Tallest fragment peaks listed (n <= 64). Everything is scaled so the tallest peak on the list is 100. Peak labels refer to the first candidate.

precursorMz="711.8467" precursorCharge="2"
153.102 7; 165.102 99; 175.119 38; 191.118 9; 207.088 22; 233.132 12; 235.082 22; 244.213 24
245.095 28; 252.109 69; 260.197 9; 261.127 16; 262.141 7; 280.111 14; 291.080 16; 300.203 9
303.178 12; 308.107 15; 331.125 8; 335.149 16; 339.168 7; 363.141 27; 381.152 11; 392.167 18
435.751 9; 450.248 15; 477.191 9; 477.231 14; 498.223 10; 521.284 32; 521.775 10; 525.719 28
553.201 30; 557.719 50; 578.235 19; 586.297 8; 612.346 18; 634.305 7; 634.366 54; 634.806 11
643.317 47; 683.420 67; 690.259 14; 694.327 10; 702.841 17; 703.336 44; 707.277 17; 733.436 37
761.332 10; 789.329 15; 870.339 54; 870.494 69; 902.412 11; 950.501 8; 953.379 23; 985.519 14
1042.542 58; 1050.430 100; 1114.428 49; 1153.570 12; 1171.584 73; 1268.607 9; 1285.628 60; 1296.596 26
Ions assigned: y1 +R (175.119), y2 +Q (303.178), y3 +F (450.248), y4 +A (521.284), y5 +L (634.366), y6 +V (733.436), y7 +H (870.494), y7++ (435.751), y8 +D (985.519), y9 +G (1042.542), y9++ (521.775), y10 +E (1171.584), y10++ (586.297), y11 +N (1285.628), y11++ (643.317), b2 +HN (252.109), b3 +E (381.152), b5 +GD (553.201), b6 +H (690.259), b7 +V (789.329), b8 +L (902.412), y10-H2O (1153.570), y11-NH3 (1268.607), y11-NH3++ (634.806), b2-NH3 (235.082), b3-H2O (363.141), a7 (761.332), precursor-H2O++ (702.841), precursor-NH3++ (703.336)
Peptide: HNEGDHVLAFQR - almost certain
Monoisotopic mass: 1421.6800 Da; Matched intensity: 50%; Cleavages seen: 11 of 11; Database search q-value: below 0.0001; Residues the ladder does not order: none
Probably co-isolated: FC(cam)PM(ox)YENEC(cam)R/2 at m/z 711.27, with b2 (308.107), y2 (335.149), y4 (578.235), y5 (707.277), y6 (870.339), y8 (1114.428)

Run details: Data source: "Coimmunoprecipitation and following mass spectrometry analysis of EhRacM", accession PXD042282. The sample is from Entamoeba histolytica HM-1:IMSS. Conditions of this sample: strain: HM-1:IMSS; material: trophozoites; genotype: empty vector (pEhEx-HA mock); treatment: DSP crosslinking; medium: BIS medium; extract: anti-HA co-immunoprecipitation eluate. Protease: trypsin. Acquisition was done on Orbitrap Fusion Lumos.